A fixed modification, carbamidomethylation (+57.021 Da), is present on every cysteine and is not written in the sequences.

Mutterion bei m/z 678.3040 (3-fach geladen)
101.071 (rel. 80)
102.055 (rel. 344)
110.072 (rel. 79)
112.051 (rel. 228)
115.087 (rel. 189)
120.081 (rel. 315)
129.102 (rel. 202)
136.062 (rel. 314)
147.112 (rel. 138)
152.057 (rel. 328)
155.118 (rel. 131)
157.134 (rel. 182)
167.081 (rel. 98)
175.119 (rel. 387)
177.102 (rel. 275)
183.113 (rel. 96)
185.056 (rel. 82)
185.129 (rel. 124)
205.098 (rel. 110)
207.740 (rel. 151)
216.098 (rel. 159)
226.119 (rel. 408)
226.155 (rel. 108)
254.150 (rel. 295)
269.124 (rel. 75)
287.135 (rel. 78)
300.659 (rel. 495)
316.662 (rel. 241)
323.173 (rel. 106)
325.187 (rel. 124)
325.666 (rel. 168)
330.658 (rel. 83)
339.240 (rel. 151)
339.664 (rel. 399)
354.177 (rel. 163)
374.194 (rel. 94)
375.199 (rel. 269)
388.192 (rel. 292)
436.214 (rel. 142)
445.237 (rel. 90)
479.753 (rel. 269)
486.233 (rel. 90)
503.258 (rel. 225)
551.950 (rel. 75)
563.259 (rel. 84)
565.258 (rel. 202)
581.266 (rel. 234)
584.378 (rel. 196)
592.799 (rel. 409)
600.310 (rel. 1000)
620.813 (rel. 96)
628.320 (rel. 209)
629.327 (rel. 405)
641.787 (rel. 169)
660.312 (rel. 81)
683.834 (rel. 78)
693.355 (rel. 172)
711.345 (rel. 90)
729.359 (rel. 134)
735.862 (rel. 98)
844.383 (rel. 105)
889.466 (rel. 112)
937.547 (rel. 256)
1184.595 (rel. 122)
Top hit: LAS(+79.97)LSQAPES(+79.97)PVKESSSR (prob. 95%)
PTMs: phosphorylation on S3 and phosphorylation on S10
Calculated mass: 2031.8915 Da
Error: -0.7 ppm
Backbone bonds with an ion: 7 of 17
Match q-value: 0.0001
Source protein: Erythromycin esterase (NCU00222, U9W362)
Taxon: Neurospora crassa
Measured neutral mass: 2031.890 Da
Matched peaks: 175.12 is y1; 436.21 is y4; 565.26 is y5; 693.36 is y6; 889.47 is y8; 445.24 is y8^2+; 641.79 is y11^2+; 185.13 is b2; 479.75 is y9-H3PO4^2+; 1184.60 is y11-H3PO4; 592.80 is y11-H3PO4^2+; 628.32 is y12-H3PO4^2+; 735.86 is y14-H3PO4^2+; 254.15 is b3-H3PO4; 157.13 is a2; 269.12 is internal SQA-H2O; 287.14 is internal SQA; 101.07 is imm Q; 102.06 is imm E

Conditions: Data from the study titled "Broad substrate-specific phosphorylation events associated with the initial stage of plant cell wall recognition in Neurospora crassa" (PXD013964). The specimen is from Neurospora crassa. The sample: strain: FGSC 2489; genotype: wild type; medium: Vogel's salts, pre-grown on 2% sucrose; treatment: cellobiose; dose: 0.5%; time: 2 minute; extract: IMAC phosphopeptide enrichment. The protein sample was treated with trypsin for digestion. Mass spectrometer: Q Exactive.